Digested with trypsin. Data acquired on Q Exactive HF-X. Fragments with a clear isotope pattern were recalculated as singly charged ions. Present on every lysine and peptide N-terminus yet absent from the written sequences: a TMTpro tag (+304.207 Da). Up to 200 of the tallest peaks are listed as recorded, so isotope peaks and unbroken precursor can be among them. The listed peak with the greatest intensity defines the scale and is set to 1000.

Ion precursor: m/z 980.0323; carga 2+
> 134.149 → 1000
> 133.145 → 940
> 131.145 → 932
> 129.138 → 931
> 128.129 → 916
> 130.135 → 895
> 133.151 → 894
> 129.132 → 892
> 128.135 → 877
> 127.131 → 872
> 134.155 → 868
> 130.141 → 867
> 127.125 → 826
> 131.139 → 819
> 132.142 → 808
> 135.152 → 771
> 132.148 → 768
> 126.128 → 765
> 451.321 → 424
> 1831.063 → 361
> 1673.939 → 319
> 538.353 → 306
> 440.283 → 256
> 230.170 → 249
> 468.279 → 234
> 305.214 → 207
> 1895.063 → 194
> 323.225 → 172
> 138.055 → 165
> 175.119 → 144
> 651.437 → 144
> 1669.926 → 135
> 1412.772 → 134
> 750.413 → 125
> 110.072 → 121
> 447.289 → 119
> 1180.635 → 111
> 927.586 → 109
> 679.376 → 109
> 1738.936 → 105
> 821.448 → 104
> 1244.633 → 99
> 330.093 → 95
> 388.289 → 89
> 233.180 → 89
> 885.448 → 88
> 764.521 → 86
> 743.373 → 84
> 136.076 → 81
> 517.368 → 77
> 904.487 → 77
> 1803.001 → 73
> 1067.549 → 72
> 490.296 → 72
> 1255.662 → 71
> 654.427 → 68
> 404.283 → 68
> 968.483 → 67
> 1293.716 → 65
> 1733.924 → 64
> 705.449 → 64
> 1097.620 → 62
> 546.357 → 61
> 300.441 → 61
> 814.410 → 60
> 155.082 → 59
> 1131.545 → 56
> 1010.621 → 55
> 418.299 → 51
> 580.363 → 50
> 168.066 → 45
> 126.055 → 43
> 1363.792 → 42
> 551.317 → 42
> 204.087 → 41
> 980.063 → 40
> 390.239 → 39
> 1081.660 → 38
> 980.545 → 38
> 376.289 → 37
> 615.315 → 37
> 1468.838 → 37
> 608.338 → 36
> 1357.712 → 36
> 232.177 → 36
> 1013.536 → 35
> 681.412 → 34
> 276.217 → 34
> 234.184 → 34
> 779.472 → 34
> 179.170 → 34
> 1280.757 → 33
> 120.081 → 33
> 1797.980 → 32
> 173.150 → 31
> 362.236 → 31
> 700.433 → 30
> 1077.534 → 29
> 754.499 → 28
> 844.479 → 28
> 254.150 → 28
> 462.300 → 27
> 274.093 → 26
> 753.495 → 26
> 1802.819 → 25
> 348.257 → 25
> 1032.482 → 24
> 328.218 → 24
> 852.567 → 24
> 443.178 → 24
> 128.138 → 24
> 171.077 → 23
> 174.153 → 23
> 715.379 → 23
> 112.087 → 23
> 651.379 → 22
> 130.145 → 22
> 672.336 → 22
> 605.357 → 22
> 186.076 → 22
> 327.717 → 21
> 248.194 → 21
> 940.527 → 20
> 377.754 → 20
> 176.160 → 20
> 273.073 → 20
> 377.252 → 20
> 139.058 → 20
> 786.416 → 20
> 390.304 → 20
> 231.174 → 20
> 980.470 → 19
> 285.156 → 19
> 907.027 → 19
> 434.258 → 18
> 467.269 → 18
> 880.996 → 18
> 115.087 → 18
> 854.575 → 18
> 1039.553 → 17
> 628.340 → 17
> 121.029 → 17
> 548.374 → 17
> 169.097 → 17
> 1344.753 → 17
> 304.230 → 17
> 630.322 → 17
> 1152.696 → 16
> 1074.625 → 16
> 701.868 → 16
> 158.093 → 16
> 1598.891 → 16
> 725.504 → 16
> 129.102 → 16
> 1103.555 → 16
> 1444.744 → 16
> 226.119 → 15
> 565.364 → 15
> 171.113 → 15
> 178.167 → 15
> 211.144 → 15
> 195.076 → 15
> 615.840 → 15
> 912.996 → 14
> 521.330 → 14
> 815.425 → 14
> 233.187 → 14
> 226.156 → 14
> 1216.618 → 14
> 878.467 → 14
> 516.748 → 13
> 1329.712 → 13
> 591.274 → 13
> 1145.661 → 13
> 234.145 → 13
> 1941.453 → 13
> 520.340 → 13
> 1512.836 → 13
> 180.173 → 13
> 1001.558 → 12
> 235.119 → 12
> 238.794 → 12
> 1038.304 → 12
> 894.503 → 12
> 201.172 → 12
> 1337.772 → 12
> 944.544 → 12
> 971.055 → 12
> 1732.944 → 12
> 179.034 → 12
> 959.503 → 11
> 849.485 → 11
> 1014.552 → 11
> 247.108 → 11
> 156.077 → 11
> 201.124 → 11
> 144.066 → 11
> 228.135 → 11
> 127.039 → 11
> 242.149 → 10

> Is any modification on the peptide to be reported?
Yes, specifically oxidation on M2 and oxidation on M7.

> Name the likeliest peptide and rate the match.
1. YM(ox)GAAAM(ox)YLISK 0.99

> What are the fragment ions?
126.13 [reporter], 127.13 [reporter], 127.13 [reporter], 128.13 [reporter], 128.14 [reporter], 128.14 [reporter], 129.13 [reporter], 129.14 [reporter], 130.14 [reporter], 130.14 [reporter], 130.15 [reporter], 131.14 [reporter], 131.15 [reporter], 132.14 [reporter], 132.15 [reporter], 133.15 [reporter], 133.15 [reporter], 134.15 [reporter], 134.16 [reporter], 135.15 [reporter], 136.08 [Y immonium], 305.21 [intact tag], 390.24 [int(YLI)], 440.28 [a1], 451.32 [y1], 468.28 [b1], 520.34 [y2-H2O], 521.33 [y2-NH3], 538.35 [y2], 551.32 [b2-CH4SO], 608.34 [b3-CH4SO], 615.32 [b2], 651.44 [y3], 672.34 [b3], 679.38 [b4-CH4SO], 715.38 [a4], 743.37 [b4], 750.41 [b5-CH4SO], 764.52 [y4], 786.42 [a5], 814.41 [b5], 821.45 [b6-CH4SO], 885.45 [b6], 927.59 [y5], 968.48 [b7-CH4SO], 1010.62 [y6-CH4SO], 1032.48 [b7], 1074.63 [y6], 1081.66 [y7-CH4SO], 1131.55 [b8-CH4SO], 1145.66 [y7], 1152.70 [y8-CH4SO], 1244.63 [b9-CH4SO], 1280.76 [y10-CH4SO], 1344.75 [y10], 1357.71 [b10-CH4SO], 1444.74 [b11-CH4SO]

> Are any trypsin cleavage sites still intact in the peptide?
The peptide contains none.

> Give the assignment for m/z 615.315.
m/z 615.315 is due to b2, that is, the first 2 residues (YM), charge 1+.